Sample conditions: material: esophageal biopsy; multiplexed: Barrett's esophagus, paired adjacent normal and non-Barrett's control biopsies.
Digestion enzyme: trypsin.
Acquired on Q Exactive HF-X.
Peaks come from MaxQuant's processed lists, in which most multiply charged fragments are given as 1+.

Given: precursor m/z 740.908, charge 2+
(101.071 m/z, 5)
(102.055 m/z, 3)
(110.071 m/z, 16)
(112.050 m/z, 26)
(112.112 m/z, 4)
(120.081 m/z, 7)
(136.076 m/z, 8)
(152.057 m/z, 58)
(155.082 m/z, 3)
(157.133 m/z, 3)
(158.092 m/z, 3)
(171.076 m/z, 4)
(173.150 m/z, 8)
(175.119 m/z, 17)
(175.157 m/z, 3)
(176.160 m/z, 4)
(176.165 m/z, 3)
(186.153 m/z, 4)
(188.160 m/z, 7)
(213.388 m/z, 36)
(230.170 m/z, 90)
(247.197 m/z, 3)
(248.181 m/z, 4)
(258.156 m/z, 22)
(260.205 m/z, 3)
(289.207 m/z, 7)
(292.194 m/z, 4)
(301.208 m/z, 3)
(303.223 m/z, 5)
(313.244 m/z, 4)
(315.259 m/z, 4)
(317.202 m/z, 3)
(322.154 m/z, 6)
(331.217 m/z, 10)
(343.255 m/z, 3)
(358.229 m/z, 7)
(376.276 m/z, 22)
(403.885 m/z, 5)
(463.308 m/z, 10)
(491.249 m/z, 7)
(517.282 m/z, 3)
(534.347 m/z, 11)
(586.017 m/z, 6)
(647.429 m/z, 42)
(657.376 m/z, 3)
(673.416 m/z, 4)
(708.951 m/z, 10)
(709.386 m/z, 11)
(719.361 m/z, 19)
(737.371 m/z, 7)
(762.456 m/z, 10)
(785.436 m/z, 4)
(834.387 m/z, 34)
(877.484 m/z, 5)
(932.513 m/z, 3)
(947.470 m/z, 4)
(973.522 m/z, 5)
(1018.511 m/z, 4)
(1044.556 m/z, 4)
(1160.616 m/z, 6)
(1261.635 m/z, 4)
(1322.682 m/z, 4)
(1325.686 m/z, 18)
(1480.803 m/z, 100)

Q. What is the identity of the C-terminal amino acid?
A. Lysine, i.e. K.

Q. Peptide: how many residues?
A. 9 residues.

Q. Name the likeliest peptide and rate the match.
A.
#1 [+229.1629]-TC[+57.0215]LDN[+0.9840]LASK[+229.1629] - 99%

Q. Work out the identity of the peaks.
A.
376.276,y1
463.308,y2
534.347,y3
647.429,y4
762.456,y5
877.484,y6
331.217,b1
491.249,b2
719.361,b4
834.387,b5
947.470,b6
1018.511,b7
303.223,a1
1480.803,prec
230.170,cleaved tag

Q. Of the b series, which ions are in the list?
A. b1, b2, b4, b5, b6 and b7.

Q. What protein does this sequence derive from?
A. Ras GTPase-activating-like protein IQGAP1 (IQGAP1, P46940), residues 1533 to 1541.

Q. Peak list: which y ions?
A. y1, y2, y3, y4, y5 and y6.